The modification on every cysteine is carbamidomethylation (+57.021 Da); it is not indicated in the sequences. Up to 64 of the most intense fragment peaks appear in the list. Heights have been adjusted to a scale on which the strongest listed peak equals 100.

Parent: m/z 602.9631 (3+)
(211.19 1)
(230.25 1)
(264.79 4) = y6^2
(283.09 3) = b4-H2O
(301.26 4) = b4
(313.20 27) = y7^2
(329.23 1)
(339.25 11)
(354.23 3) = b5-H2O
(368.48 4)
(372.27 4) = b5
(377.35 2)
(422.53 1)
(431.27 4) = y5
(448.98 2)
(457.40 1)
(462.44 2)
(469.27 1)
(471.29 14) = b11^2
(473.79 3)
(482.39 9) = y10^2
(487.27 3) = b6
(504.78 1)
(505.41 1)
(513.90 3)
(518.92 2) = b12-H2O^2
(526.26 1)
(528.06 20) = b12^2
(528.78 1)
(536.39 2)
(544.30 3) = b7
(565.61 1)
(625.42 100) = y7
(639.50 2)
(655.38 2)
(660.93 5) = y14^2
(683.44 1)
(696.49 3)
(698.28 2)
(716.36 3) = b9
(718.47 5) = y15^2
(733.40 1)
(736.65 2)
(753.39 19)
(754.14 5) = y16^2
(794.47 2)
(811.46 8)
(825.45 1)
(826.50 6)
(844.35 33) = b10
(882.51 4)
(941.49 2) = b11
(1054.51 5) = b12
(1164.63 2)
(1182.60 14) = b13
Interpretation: SAAAADGGDQPLQPPGAAGR (very high)
Calculated monoisotopic mass: 1805.8656 Da; Intensity explained: 74%; Source protein: XK-related protein 6 (Xkr6, E9Q6C8); Protein positions: 83-102; Measured neutral mass: 1805.867 Da; Order taken from the database: S1-A4, G8-D9, G16-R20

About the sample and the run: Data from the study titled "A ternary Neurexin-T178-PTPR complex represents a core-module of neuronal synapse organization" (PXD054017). Species listed for the study: Mus musculus and Rattus norvegicus. Sample details: material: brain membrane fraction; treatment: affinity purification with anti-XKR6; method: Orbitrap Elite, CID top10. The proteins had been digested by trypsin. Fragmentation mode: CID. Fragment tolerance: 0.5 m/z.